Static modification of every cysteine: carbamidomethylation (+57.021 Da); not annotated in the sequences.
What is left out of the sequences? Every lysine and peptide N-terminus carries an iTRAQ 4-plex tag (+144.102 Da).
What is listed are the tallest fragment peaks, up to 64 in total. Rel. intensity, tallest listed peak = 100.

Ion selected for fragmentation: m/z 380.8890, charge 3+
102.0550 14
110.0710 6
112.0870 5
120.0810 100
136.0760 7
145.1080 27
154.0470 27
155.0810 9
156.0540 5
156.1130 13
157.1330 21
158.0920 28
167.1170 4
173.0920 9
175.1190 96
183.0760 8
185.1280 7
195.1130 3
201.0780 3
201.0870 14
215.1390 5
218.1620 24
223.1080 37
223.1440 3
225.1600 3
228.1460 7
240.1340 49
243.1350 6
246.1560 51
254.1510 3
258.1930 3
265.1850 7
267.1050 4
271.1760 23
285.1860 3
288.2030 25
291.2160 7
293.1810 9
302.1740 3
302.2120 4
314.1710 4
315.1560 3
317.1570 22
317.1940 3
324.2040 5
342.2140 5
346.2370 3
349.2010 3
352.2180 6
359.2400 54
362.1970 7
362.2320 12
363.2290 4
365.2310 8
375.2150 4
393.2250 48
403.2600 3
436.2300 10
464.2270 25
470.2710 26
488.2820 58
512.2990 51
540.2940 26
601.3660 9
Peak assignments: 102.0550 [imm. E] | 112.0870 [imm. R-NH3] | 120.0810 [imm. F] | 145.1080 [whole tag] | 157.1330 [internal AL-CO] | 158.0920 [y1-NH3] | 173.0920 [internal EA-CO] | 175.1190 [y1] | 183.0760 [internal EA-H2O] | 185.1280 [internal AL] | 201.0870 [internal EA] | 215.1390 [internal LE-CO] | 218.1620 [a1] | 243.1350 [internal LE] | 246.1560 [b1] | 271.1760 [y2-NH3] | 288.2030 [y2] | 314.1710 [internal LEA] | 342.2140 [y3-NH3] | 359.2400 [y3] | 365.2310 [a2] | 375.2150 [precursor-NH3^3] | 393.2250 [b2] | 470.2710 [y4-H2O] | 488.2820 [y4] | 512.2990 [a3] | 540.2940 [b3] | 601.3660 [y5]
Top hit: TFFLEALR
Estimated confidence: 0.99
Theoretical neutral mass: 1139.6461 Da
Precursor error: -0.8 ppm
Backbone bonds with an ion: 7 of 7
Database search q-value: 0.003
Protein match: Haloacid dehalogenase-like hydrolase domain-containing protein 2 (Hdhd2, Q3UGR5)
Position in protein: 183-190
Observed mass: 1139.645 Da

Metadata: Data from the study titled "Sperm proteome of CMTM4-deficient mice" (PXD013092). Derived from Mus musculus. Recorded for this sample: material: sperm; itraq mix: Cmtm4 knockout and wild type. Peptides were produced with trypsin as the protease. Tandem mass spectra were obtained on Q Exactive.